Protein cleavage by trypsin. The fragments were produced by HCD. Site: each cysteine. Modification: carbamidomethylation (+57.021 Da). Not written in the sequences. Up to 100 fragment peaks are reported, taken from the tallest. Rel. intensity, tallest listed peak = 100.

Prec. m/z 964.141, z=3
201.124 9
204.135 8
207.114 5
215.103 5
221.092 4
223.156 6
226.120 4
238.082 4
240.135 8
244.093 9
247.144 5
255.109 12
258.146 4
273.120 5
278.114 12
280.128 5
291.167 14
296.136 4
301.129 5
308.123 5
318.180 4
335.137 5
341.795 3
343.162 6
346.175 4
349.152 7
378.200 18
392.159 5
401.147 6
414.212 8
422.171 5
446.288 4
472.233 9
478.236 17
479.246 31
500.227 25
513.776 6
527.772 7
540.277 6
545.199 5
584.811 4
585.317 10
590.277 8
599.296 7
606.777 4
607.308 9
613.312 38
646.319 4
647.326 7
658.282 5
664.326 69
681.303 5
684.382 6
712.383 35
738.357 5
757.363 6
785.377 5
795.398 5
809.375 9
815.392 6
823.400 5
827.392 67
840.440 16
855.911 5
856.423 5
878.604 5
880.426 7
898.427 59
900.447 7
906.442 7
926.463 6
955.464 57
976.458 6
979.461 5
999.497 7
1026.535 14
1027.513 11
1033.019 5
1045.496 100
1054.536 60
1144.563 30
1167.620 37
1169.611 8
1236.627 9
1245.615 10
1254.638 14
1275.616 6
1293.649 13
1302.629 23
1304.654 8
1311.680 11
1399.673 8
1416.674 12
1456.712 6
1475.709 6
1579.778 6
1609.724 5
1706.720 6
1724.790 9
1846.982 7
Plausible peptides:
1. GAAYHIVQDVLSGYNGTVFAYGQTSSGK | confident
Modified residues: none
Monoisotopic mass: 2889.3933 Da
Matched intensity: 80%
Backbone bonds with an ion: 22 of 27
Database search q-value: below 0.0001
Observed mass: 2889.401 Da
Order taken from the database: G1-H5, G27-K28
Peak labels: {"y2+": 204.135, "y3+": 291.167, "y4+": 378.200, "y5+": 479.246, "y6+": 607.308, "y7+": 664.326, "y8+": 827.392, "y9+": 898.427, "y10+": 1045.496, "y11+": 1144.563, "y12+": 1245.615, "y13+": 1302.629, "y14+": 1416.674, "b5+": 500.227, "b6+": 613.312, "b7+": 712.383, "b8+": 840.440, "b9+": 955.464, "b9++": 478.236, "b10+": 1054.536, "b10++": 527.772, "b11+": 1167.620, "b12+": 1254.638, "b13+": 1311.680, "b16++": 823.400, "y6-NH3+": 590.277, "y7-H2O+": 646.319, "y8-H2O+": 809.375, "y9-H2O+": 880.426, "b12-H2O+": 1236.627, "b13-H2O+": 1293.649, "b13-H2O++": 647.326, "b14-H2O+": 1456.712, "a5+": 472.233, "a6+": 585.317, "a7+": 684.382, "a10+": 1026.535, "internal-LS": 201.124, "internal-DV": 215.103, "internal-GY": 221.092, "internal-LSG-H2O": 240.135, "internal-QD": 244.093, "internal-VF": 247.144, "internal-NGT-H2O": 255.109, "internal-LSG": 258.146, "internal-NGT": 273.120, "internal-YN": 278.114, "internal-YH": 301.129, "internal-SGY": 308.123, "internal-VFA": 318.180, "internal-GYN": 335.137, "internal-VQD": 343.162, "internal-YGQ": 349.152, "internal-GYNG": 392.159, "internal-YHI": 414.212, "internal-SGYN": 422.171}